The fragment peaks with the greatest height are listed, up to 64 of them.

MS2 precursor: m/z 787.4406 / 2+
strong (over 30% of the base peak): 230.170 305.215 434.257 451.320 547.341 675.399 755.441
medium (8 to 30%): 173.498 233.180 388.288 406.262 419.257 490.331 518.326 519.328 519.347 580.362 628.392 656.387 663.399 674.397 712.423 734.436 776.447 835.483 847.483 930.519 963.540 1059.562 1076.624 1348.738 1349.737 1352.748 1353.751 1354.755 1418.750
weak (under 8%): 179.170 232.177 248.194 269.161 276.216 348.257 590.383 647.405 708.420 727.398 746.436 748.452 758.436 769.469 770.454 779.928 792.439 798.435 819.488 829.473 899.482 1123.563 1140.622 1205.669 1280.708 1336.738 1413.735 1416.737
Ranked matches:
  [TMTpro]-ELQTAM[Oxidation]EK[TMTpro] (high, 99%)
PTMs: a TMTpro tag on the N-terminus, oxidation on M6 and a TMTpro tag on K8; Chemical formula: C55[13C]14H118N12[15N]4O22S; Bond coverage: 7 of 7; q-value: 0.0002; Neutral mass: 1572.867 Da
Matched peaks: {"755.441": "p-CH4SO++", "434.257": "b1", "451.320": "y1", "675.399": "b3", "547.341": "b2", "305.215": "tag ion", "776.447": "b4", "847.483": "b5", "835.483": "y5-CH4SO", "663.399": "y3-CH4SO", "734.436": "y4-CH4SO", "580.362": "y2", "406.262": "a1", "1076.624": "y7-CH4SO", "1059.562": "b7-CH4SO", "963.540": "y6-CH4SO", "930.519": "b6-CH4SO", "519.347": "a2", "647.405": "a3", "829.473": "b5-H2O", "748.452": "a4", "758.436": "b4-H2O", "727.398": "y3", "1123.563": "b7", "899.482": "y5", "819.488": "a5", "798.435": "y4", "1140.622": "y7"}

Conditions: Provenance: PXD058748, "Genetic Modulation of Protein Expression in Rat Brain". Derived from Rattus norvegicus. Recorded for this sample: material: whole brain. Protein cleavage by trypsin. Measured on Orbitrap Fusion (HCD).